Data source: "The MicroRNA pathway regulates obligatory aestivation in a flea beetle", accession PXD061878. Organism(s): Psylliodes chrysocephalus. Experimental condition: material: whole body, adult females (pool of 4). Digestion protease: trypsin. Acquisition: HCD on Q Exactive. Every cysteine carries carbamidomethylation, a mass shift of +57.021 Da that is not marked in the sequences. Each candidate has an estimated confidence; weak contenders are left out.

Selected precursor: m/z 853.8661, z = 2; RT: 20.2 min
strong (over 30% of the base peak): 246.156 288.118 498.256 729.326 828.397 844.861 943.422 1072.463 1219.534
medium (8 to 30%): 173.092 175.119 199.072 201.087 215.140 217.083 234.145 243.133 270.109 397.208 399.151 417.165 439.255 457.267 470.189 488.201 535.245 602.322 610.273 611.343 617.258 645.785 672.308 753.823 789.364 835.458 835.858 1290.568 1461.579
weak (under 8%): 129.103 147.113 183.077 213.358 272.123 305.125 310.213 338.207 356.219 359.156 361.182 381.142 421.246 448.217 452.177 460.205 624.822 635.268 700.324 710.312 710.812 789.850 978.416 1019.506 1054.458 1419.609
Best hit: EASEAFEDVGHSSDAR
Reliability: secure, 99%
Chemical formula: C69H103N21O30 | Calculated mass: 1705.7180 Da | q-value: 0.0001 | Protein's organism: Psylliodes chrysocephalus | Precursor neutral mass: 1705.718 Da | Order not fixed by the main ion series: E1-A2
Explained peaks: a2 (173.092); y1 (175.119); b2-H2O (183.077); int. SE-H2O (199.072); b2 (201.087); int. SE (217.083); y2 (246.156); b3-H2O (270.109); int. DVG (272.123); b3 (288.118); int. ASEA (359.156); y3 (361.182); b4-H2O (399.151); b4 (417.165); y4 (448.217); a5 (460.205); b5-H2O (470.189); b5 (488.201); y5 (535.245); y11 2+ (610.273); b6-H2O (617.258); b6 (635.268); y12 2+ (645.785); y6 (672.308); y13 2+ (710.312); y13 2+ isotope (710.812); y7 (729.326); y14 2+ (753.823); y8 (828.397); prec-H2O 2+ (844.861); y9 (943.422); b9 (978.416); y10-H2O (1054.458); y10 (1072.463); y11 (1219.534); y12 (1290.568); y13 (1419.609); b14 (1461.579)